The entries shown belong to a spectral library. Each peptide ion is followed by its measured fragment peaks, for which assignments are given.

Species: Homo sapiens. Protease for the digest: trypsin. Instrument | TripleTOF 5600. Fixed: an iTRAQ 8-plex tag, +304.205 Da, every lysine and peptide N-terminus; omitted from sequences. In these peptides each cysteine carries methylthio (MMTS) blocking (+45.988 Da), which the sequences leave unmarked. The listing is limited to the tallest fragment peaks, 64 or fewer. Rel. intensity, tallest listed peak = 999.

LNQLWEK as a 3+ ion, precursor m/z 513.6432
130.066 / 160
132.079 / 202
136.077 / 320
141.099 / 267
143.101 / 548
145.106 / 503
147.111 / 213
153.108 / 249
159.092 / 690 <Imm-W>
160.089 / 124
163.106 / 160
170.062 / 124
188.109 / 107
201.184 / 908
203.186 / 320
205.192 / 285
215.118 / 107
219.191 / 415
221.199 / 107
223.202 / 107
226.087 / 107
231.128 / 124
233.132 / 89
243.107 / 107
304.218 / 160
305.217 / 465
313.146 / 89
360.191 / 107
404.285 / 89
418.294 / 734 <b1>
420.235 / 147
434.253 / 131
451.318 / 999 <y1>
452.276 / 142
519.315 / 142
532.341 / 409 <b2>
532.345 / 127
538.341 / 89
549.363 / 124
552.372 / 107
562.348 / 253 <y2-H2O>
566.337 / 140
580.360 / 322 <y2>
626.326 / 89
632.403 / 162 <a3>
643.373 / 71 <b3-NH3>
660.401 / 485 <b3>
729.511 / 53
745.491 / 127 <a4>
766.449 / 202 <y3>
773.474 / 139 <b4>
775.441 / 197
775.520 / 53
822.479 / 36
825.412 / 36
831.514 / 36
840.404 / 36
861.497 / 36 <y4-H2O>
867.452 / 36
874.531 / 36
882.506 / 36
945.597 / 36
1252.762 / 18
1378.555 / 19
Estimated probability: 99%

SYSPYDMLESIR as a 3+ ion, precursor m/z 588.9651
110.071 / 344
136.076 / 746 <Imm-Y>
139.087 / 241
143.101 / 275
145.108 / 241
147.110 / 206
149.119 / 172
157.100 / 241
159.094 / 172
160.087 / 241
175.119 / 174 <y1>
201.125 / 206 <SI internal>
201.186 / 552
203.126 / 172
203.184 / 447
205.198 / 172
217.134 / 174
219.197 / 275
221.195 / 241
233.090 / 172
233.128 / 469
312.149 / 232
320.141 / 140
374.237 / 690
375.234 / 344 <y3>
376.151 / 619 <PYD internal>
376.246 / 206
392.244 / 865 <b1>
418.293 / 172
451.317 / 415
486.266 / 172 <y4-H2O>
504.283 / 896 <y4>
505.297 / 447
509.303 / 172
527.311 / 172 <a2>
537.294 / 172 <b2-H2O>
555.315 / 481 <b2>
614.362 / 378
617.360 / 698 <y5>
623.320 / 103
624.328 / 999 <b3-H2O>
641.334 / 103
642.340 / 791 <b3>
748.397 / 677 <y6>
748.471 / 103
768.415 / 69
787.416 / 69
860.467 / 69
863.434 / 904 <y7>
872.467 / 69
923.502 / 138
945.468 / 69
1010.538 / 69
1017.479 / 310 <b6>
1018.455 / 103
1018.569 / 69
1026.480 / 174 <y8>
1026.568 / 69
1027.508 / 138
1123.536 / 140 <y9>
1124.595 / 103
1148.533 / 73 <b7>
1491.174 / 34
1523.870 / 37
Estimated probability: 99%

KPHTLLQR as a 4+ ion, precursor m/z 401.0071
110.072 / 758 <Imm-H>
112.086 / 59 <Imm-R-NH3>
136.075 / 48
139.088 / 97
141.095 / 182
143.104 / 197
145.105 / 184
147.109 / 161
149.118 / 60
154.062 / 50
157.099 / 71
158.092 / 75 <y1-NH3>
159.104 / 107
161.115 / 52
162.103 / 60
163.111 / 75
166.062 / 69
175.119 / 340 <y1>
187.146 / 180 <TL-CO internal>
199.181 / 41
201.183 / 322
203.185 / 147
205.191 / 119
207.125 / 224 <PH-CO internal>
215.139 / 63 <TL internal>
219.192 / 129
221.193 / 61
223.203 / 46
226.123 / 51
235.120 / 259 <PH internal>
239.113 / 61 <HT internal>
242.148 / 73 <LQ internal>
268.142 / 69
269.128 / 65
286.153 / 110 <y2-NH3>
290.160 / 43
303.177 / 118 <y2>
304.225 / 124
305.212 / 305
305.213 / 192 <whole tag>
322.235 / 100
323.224 / 56
355.261 / 82
368.758 / 78
369.259 / 999 <b1 2+>
388.284 / 82
399.235 / 91 <y3-NH3>
416.263 / 290 <y3>
418.290 / 49
433.303 / 59
440.278 / 51
519.333 / 44
529.346 / 316 <y4>
586.367 / 47
593.405 / 46
612.377 / 57 <y5-H2O>
630.394 / 427 <y5>
640.377 / 70
749.446 / 146 <y6-H2O>
767.442 / 91 <y6>
943.627 / 61 <a3>
1072.666 / 43 <b4>
1582.995 / 207
1601.014 / 91 <precursor>
Estimated probability: 99%

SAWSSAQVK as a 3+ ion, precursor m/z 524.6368
102.056 / 65
130.065 / 211
131.081 / 60
139.087 / 62
141.096 / 88
143.104 / 146
145.106 / 138
147.110 / 98
149.117 / 47
158.090 / 163
159.092 / 348 <Imm-W>
160.091 / 65
163.106 / 65
175.119 / 169
183.113 / 75
187.088 / 139
200.104 / 43
201.182 / 435
203.186 / 201
205.192 / 84
215.122 / 73
219.193 / 274
221.196 / 106
223.202 / 79
233.131 / 44
235.108 / 60
245.124 / 121
262.153 / 999
305.208 / 135
325.189 / 65
330.717 / 47
362.225 / 72
374.235 / 141
388.273 / 46
392.244 / 190 <b1>
403.201 / 56
417.279 / 51
420.237 / 132
435.292 / 74 <a2>
445.269 / 172 <b2-H2O>
450.317 / 98
451.316 / 935 <y1>
452.313 / 60
461.294 / 46
463.283 / 348 <b2>
548.373 / 44
550.386 / 274 <y2>
564.390 / 53
589.317 / 47
621.368 / 112 <a3>
649.358 / 121 <b3>
650.336 / 123
660.425 / 43
661.415 / 108 <y3-NH3>
693.447 / 51
718.379 / 81 <b4-H2O>
736.389 / 107 <b4>
751.372 / 84
779.388 / 138
787.411 / 44
805.421 / 143 <b5-H2O>
823.417 / 48 <b5>
1007.467 / 47
1022.521 / 60 <b7>
Estimated probability: 99%